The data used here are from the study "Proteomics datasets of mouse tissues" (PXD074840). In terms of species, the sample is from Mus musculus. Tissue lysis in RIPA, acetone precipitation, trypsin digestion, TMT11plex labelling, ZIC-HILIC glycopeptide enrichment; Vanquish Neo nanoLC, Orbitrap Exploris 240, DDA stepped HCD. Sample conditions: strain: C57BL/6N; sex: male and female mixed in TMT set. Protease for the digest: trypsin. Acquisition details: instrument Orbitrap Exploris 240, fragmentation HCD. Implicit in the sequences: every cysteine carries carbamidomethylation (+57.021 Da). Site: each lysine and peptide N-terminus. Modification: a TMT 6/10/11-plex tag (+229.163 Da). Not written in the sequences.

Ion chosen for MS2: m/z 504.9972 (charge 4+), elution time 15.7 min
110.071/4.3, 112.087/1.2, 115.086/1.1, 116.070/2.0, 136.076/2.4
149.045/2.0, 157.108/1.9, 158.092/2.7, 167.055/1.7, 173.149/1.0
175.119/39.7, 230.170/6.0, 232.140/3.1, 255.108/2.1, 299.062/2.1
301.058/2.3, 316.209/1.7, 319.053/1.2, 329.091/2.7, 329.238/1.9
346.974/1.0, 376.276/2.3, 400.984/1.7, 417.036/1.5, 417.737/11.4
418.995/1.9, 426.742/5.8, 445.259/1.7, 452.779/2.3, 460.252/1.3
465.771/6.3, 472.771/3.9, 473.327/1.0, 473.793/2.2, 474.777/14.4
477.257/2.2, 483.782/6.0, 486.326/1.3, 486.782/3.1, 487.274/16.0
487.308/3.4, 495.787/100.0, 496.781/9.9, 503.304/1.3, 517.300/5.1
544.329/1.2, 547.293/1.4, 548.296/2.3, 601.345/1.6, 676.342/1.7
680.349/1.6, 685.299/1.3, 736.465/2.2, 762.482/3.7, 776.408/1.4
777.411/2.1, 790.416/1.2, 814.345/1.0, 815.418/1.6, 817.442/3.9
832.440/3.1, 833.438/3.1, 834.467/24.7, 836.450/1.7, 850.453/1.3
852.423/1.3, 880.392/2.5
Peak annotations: 175.119 -> y1; 445.259 -> b2; 544.329 -> b3; 157.108 -> y1-H2O; 158.092 -> y1-NH3; 685.299 -> y12-NH3++; 776.408 -> b5-H2O; 777.411 -> b5-NH3; 110.071 -> Imm-H; 112.087 -> Imm-R-NH3; 136.076 -> Imm-Y; 230.170 -> intact tag
Peptide call: SQVSYSTQDNTAHGHR (prob. 0.60)
Neutral mass: 2015.960 Da